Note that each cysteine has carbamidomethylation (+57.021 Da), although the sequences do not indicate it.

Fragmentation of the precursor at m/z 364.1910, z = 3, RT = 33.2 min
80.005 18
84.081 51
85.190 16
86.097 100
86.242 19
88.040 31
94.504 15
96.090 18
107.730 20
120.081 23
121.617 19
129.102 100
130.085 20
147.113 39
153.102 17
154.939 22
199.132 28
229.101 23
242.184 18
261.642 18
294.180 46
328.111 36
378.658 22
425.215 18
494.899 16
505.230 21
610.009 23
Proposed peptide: KLPDDPMFK (99%)
Modified residues: none; Calculated mass: 1089.5529 Da; Error: -1.6 ppm; Intensity explained: 63%; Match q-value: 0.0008; Protein's organism: Aspergillus brasiliensis; Measured neutral mass: 1089.551 Da
Fragment assignments: 84.081 imm K-NH3; 86.097 imm L/I; 88.040 imm D; 120.081 imm F; 129.102 y1-H2O; 130.085 y1-NH3; 147.113 y1; 242.184 b2; 261.642 y4^2; 294.180 y2; 328.111 int(PDD); 425.215 y3

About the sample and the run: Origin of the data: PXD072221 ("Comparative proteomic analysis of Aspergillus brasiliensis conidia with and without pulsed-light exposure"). The sample originates from Aspergillus brasiliensis CBS 101740. Experimental condition: strain: CBS 101740; material: conidia; treatment: pulsed light; dose: 1.24 J/cm2. Peptides were generated by digestion with trypsin. Note that the instrument was Q Exactive HF.